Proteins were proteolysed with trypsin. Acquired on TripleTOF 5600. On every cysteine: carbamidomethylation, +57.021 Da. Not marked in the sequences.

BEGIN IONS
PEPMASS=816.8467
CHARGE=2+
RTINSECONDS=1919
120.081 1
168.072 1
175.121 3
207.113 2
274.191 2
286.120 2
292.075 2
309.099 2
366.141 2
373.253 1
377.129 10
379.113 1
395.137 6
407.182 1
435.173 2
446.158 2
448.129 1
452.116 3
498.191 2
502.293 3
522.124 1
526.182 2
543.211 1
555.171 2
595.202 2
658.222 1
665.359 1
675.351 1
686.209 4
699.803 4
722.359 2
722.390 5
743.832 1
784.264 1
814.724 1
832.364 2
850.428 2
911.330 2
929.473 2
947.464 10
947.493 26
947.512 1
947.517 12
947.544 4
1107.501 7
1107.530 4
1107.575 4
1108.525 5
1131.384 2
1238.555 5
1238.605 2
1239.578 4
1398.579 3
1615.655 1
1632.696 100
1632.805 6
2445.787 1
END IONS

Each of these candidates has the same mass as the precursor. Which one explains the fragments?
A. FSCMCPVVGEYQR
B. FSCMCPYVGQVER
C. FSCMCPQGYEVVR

Option C, FSCMCPQGYEVVR.

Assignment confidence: firm
Marked peaks:
* 120.081 = imm(F)
* 175.121 = y1
* 207.113 = a2
* 274.191 = y2
* 373.253 = y3
* 377.129 = b3-H2O
* 395.137 = b3
* 502.293 = y4
* 526.182 = b4
* 665.359 = y5
* 686.209 = b5
* 699.803 = y11 2+
* 722.390 = y6
* 850.428 = y7
* 911.330 = b7
* 929.473 = y8-H2O
* 947.493 = y8
* 1107.530 = y9
* 1131.384 = b9
* 1238.555 = y10
* 1398.579 = y11
* 1632.696 = parent